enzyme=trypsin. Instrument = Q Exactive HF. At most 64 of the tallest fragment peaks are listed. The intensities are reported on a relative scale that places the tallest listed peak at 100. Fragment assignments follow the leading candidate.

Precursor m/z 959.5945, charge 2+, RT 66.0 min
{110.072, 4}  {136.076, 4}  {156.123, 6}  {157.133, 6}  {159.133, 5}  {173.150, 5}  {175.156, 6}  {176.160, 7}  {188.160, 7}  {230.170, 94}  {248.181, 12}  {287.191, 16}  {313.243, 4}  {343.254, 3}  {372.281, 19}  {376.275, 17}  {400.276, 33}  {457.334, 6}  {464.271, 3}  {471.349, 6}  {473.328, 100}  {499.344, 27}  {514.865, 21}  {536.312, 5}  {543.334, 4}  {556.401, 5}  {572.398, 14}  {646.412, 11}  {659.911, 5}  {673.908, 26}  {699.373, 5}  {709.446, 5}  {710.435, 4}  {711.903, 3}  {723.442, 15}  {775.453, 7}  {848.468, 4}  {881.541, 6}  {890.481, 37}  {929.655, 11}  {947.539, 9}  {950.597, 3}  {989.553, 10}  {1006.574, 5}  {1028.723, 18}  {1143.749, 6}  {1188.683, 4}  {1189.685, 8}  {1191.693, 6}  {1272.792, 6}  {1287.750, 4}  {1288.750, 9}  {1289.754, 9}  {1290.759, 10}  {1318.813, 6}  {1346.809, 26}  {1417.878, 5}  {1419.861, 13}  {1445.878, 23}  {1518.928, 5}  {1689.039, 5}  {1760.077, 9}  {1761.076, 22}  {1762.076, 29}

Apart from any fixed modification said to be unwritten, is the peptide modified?
Yes. Mods: a TMT 6/10/11-plex tag on the N-terminus, a TMT 6/10/11-plex tag on K8 and a TMT 6/10/11-plex tag on K11.

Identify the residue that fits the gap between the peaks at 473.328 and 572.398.
Measured gap 99.070 versus residue mass 99.068: a match to valine (V).

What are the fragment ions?
230.170,intact tag
287.191,b1
372.281,a2
376.275,y1
400.276,b2
457.334,int. VK(tmt)
471.349,a3
473.328,y2
499.344,b3
514.865,y5++
556.401,int. VK(tmt)V
572.398,y3
646.412,b4
673.908,b8++
710.435,y8++
723.442,b9++
775.453,b5
890.481,b6
929.655,y4
950.597,p-H2O++
989.553,b7
1028.723,y5
1143.749,y6
1272.792,y7
1318.813,a8
1346.809,b8
1417.878,a9
1419.861,y8
1445.878,b9
1518.928,y9

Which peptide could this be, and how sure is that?
(tmt)-GIVFEDVK(tmt)VPK(tmt)
Posterior probability: 0.99